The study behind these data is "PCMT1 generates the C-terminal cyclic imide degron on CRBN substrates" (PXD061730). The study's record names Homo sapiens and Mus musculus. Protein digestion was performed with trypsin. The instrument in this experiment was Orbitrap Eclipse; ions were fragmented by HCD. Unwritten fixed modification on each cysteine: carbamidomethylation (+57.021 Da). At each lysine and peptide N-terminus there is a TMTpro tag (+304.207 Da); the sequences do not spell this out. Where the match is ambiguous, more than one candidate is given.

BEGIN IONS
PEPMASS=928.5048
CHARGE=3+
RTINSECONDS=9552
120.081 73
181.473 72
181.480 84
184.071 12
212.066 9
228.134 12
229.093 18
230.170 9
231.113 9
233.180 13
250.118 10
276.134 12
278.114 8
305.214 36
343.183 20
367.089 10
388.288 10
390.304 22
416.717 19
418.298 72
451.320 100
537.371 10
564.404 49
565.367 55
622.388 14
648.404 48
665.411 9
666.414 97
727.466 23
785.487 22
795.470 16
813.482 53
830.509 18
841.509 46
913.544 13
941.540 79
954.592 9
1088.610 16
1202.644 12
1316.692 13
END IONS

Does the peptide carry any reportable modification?
Negative.

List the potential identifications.
1. LFTFQFNNLGNNDINYIK	confident

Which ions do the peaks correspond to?
451.320 y1 | 666.414 b3 | 941.540 b5 | 120.081 Imm-F | 418.298 b1 | 565.367 b2 | 813.482 b4 | 564.404 y2 | 648.404 b3-H2O | 841.509 y4 | 305.214 tag ion | 727.466 y3 | 785.487 a4 | 390.304 a1 | 229.093 NN internal | 795.470 b4-H2O | 1088.610 b6 | 913.544 a5 | 1316.692 b8 | 276.134 FQ internal | 1202.644 b7 | 228.134 NL internal | 250.118 NY-CO internal | 537.371 a2 | 954.592 y5 | 278.114 NY internal

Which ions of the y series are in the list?
y1, y2, y3, y4 and y5.